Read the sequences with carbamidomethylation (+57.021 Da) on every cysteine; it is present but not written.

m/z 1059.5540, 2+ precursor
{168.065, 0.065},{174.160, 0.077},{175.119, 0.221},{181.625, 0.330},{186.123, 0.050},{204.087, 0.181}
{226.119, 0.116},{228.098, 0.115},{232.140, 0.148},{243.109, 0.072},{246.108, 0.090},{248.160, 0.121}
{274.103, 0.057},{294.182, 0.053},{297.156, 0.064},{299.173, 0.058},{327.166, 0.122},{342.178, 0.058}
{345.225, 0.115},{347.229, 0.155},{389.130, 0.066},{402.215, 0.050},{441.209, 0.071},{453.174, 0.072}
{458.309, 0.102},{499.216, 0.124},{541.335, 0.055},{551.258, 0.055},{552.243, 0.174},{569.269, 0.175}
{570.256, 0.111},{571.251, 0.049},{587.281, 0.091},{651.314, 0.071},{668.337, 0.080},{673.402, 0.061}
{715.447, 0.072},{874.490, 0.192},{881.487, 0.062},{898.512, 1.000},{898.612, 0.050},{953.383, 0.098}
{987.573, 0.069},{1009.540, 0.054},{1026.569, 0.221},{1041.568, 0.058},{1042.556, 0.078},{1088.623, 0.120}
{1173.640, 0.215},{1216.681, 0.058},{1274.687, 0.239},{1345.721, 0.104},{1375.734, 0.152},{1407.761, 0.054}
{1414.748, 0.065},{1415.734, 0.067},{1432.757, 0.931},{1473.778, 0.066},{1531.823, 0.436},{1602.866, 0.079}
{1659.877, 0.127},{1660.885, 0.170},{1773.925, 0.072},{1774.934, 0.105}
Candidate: SGTVNGAVGTTFQPQNTLLGR 0.99
Mods: none
Molecular formula: C90H148N28O31
Calculated monoisotopic mass: 2117.0865 Da
Precursor mass error: +3.3 ppm
Bond coverage: 16 of 20
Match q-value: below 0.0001
Order taken from the database: S1-T3, P14-Q15, N16-T17
Peak annotations: 898.512: y8; 1432.757: y13; 1531.823: y14; 1274.687: y11; 175.119: y1; 1026.569: y9; 1173.640: y10; 569.269: b7-H2O; 1660.885: y16 M+1; 1375.734: y12; 232.140: y2; 1659.877: y16; 499.216: b6-NH3; 327.166: b4-H2O; 226.119: internal QP; 228.098: b3-H2O; 345.225: y3; 570.256: b7-NH3; 1774.934: y17 M+1; 458.309: y4; 587.281: b7; 246.108: b3; 668.337: b8-H2O; 1602.866: y15; 1773.925: y17; 243.109: internal QN; 441.209: b5-H2O; 1415.734: y13-NH3; 1414.748: y13-H2O; 881.487: y8-NH3; 673.402: y6; 342.178: internal VNGA; 1009.540: y9-NH3

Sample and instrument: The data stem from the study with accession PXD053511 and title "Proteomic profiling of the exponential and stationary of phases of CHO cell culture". Species: Cricetulus griseus. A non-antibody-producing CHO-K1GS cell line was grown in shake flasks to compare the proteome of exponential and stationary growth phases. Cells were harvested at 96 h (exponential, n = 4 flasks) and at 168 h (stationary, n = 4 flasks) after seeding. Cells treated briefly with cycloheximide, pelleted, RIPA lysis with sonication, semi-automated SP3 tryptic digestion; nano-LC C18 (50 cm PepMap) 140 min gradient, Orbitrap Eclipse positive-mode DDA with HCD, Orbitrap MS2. Recorded for this sample: strain: CHO-K1GS (non-antibody producing); material: cell pellet; medium: CD FortiCHO with 4 mM L-glutamine; treatment: cycloheximide before harvest; dose: 100 µg/ml for 5 min; time: 96 h (exponential phase). The protease used was trypsin. Fragmentation: HCD; instrument: Orbitrap Eclipse.